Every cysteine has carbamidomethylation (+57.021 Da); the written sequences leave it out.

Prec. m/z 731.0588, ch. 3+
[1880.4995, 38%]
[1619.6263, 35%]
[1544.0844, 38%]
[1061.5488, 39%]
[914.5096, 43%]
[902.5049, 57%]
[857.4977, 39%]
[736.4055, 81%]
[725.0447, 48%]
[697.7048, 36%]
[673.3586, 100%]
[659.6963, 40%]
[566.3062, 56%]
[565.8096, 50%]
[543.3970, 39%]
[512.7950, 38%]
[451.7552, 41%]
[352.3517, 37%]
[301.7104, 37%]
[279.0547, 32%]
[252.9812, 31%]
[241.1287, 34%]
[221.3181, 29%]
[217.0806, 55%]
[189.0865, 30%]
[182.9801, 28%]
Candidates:
- TDFDKLIIDVETKNSISPR (0.90)
PTMs: none
Precursor mass error: +0.6 ppm
Protein's organism: Mycolicibacterium smegmatis
Precursor neutral mass: 2190.155 Da
Stretches of unproven order: T1-D2, D4-L6, I7-D9, V10-E11, T12-K13, N14-R19
Ions assigned: 189.0865 (a2), 217.0806 (b2), 451.7552 (y8(2+)), 565.8096 (y10(2+)), 566.3062 (y10(2+) 13C), 673.3586 (y6), 725.0447 (precursor-18(3+)), 736.4055 (y13(2+)), 902.5049 (y8), 914.5096 (y16(2+)), 1061.5488 (b9)

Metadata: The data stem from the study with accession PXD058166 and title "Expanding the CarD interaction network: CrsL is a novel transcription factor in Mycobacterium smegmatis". Species: Mycolicibacterium smegmatis. Sample details: material: cells; genotype: wild type (untagged); time: exponential phase (6 h); medium: Middlebrook 7H9 with 0.2% glycerol and 0.05% Tween 80; extract: anti-FLAG immunoprecipitation eluate. For digestion, trypsin was used. Instrument = Orbitrap Fusion Lumos; fragmentation = HCD.